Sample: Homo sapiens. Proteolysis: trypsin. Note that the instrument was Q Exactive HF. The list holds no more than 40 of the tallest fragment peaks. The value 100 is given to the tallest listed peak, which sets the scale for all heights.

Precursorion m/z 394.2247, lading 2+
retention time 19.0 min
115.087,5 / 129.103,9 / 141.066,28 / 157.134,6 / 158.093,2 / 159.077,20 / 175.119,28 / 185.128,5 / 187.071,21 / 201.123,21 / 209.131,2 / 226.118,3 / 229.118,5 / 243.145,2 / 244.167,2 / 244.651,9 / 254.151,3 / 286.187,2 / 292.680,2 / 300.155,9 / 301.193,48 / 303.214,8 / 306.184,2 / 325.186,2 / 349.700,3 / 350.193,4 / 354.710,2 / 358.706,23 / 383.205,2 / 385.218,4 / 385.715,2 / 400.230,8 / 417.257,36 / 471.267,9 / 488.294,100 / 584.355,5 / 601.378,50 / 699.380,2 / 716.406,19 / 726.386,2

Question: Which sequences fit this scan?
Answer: ADLANKR
Confidence: 0.99

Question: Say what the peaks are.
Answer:
  175.119 y1+
  303.214 y2+
  417.257 y3+
  488.294 y4+
  244.651 y4++
  601.378 y5+
  301.193 y5++
  716.406 y6+
  358.706 y6++
  187.071 b2+
  300.155 b3+
  158.093 y1-NH3+
  286.187 y2-NH3+
  400.230 y3-NH3+
  471.267 y4-NH3+
  584.355 y5-NH3+
  292.680 y5-NH3++
  699.380 y6-NH3+
  349.700 y6-H2O++
  350.193 y6-NH3++
  159.077 a2+
  385.218 p-H2O++
  385.715 p-NH3++
  157.134 int LA-CO
  185.128 int LA
  201.123 int DL-CO
  229.118 int DL
  243.145 int NK